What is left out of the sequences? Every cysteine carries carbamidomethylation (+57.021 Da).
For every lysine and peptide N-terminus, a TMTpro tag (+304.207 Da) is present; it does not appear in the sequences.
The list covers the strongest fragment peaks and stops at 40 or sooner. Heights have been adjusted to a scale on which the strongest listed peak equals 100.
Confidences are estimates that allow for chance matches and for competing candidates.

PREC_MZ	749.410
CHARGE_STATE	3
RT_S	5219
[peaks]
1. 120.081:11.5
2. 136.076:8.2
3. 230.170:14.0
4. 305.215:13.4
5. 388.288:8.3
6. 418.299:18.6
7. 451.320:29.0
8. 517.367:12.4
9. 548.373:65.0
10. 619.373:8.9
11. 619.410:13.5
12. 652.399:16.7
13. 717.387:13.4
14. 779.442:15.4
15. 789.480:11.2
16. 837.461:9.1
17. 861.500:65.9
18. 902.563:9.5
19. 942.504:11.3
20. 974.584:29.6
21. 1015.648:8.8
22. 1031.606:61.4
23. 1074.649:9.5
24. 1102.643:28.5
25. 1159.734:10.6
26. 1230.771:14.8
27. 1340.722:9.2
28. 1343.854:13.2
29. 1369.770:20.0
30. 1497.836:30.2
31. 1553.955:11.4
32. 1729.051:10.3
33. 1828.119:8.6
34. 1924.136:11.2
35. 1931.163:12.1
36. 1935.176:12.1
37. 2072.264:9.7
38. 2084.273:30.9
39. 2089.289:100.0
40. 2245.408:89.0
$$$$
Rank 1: AGSVELLGAMAYCAPK
Estimated confidence: firm
Calculated monoisotopic mass: 2245.2096 Da
Bond coverage: 10 of 15
Neutral mass: 2245.208 Da
Matched peaks: 861.500 -> b6, 548.373 -> y2, 1031.606 -> b8, 974.584 -> b7, 451.320 -> y1, 1102.643 -> b9, 779.442 -> y4, 619.410 -> y3, 305.215 -> tag ion, 942.504 -> y5, 1074.649 -> a9, 619.373 -> b4, 136.076 -> imm. Y

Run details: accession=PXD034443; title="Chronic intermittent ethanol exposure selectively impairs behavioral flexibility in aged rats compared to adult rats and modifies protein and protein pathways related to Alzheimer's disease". The specimen is from Rattus norvegicus. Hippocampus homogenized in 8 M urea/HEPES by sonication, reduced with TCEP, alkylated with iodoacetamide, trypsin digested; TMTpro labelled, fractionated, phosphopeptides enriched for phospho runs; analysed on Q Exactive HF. Conditions of this sample: material: hippocampus; time: young adult (8 weeks old at start); tmt mix: ethanol gavage and water gavage rats; fraction: 12. The protease used was trypsin. Instrument for these spectra: Q Exactive HF.